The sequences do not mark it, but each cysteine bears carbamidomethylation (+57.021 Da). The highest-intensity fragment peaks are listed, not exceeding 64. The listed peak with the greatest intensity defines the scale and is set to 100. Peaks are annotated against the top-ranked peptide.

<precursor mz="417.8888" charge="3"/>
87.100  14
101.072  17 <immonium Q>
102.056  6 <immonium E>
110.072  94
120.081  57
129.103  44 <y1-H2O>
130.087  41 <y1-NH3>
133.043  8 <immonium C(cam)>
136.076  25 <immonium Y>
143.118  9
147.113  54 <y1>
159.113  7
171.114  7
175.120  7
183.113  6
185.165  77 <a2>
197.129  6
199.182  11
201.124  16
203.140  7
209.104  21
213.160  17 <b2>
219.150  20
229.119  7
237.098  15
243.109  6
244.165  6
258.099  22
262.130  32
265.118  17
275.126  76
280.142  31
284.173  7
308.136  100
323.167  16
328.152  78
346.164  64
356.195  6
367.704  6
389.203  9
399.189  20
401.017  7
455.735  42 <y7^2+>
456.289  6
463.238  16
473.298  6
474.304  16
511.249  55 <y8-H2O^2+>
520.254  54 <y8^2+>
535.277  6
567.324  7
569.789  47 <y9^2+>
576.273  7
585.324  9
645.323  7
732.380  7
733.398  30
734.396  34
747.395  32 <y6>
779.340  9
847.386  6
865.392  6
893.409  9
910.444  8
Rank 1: LVEYCQRGVK, 99%
Modifications: only the fixed ones; Elemental formula: C54H90N16O16S; Monoisotopic mass: 1250.6441 Da; Precursor mass error: +0.3 ppm; Matched intensity: 34%; Cleavages seen: 5 of 9; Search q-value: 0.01; Protein: Cytosolic 10-formyltetrahydrofolate dehydrogenase (Aldh1l1, Q8R0Y6); Taxon: Mus musculus; Measured neutral mass: 1250.645 Da; Order not shown by the fragments: C5-V9

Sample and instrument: The sample comes from Mus musculus. Experimental condition: material: primary hepatocytes; genotype: liver-specific Cluh knockout. Proteins were digested with trypsin. Spectra were recorded on Q Exactive using HCD fragmentation.